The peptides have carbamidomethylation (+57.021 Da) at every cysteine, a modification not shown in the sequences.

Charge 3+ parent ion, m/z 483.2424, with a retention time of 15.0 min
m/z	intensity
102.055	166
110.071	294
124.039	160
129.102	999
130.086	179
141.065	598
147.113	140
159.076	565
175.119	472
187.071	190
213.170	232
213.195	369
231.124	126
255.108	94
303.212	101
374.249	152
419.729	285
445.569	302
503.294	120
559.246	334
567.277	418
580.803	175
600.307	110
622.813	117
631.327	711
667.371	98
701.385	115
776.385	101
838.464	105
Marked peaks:
  147.113 y1
  303.212 y2
  374.249 y3
  503.294 y4
  776.385 y7
  580.803 y10++
  631.327 y11++
  187.071 b2
  559.246 b5
  129.102 y1-H2O
  130.086 y1-NH3
  600.307 y5-H2O
  622.813 y11-NH3++
  159.076 a2
  102.055 Imm-E
Proposed peptides:
#1 GETDRLGTDEARK | 0.99
Modified residues: none
Chemical formula: C57H98N20O24
Calculated monoisotopic mass: 1446.7063 Da
Mass error: -0.6 ppm
Bonds covered: 8 of 12
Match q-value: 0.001
Protein: Arpin (DPMN_094803, A0A9D4R299)
Location: 134-146

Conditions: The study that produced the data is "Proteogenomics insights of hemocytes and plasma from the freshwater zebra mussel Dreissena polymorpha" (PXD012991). Sample from Dreissena polymorpha. The proteins had been digested by trypsin. Instrument: Q Exactive.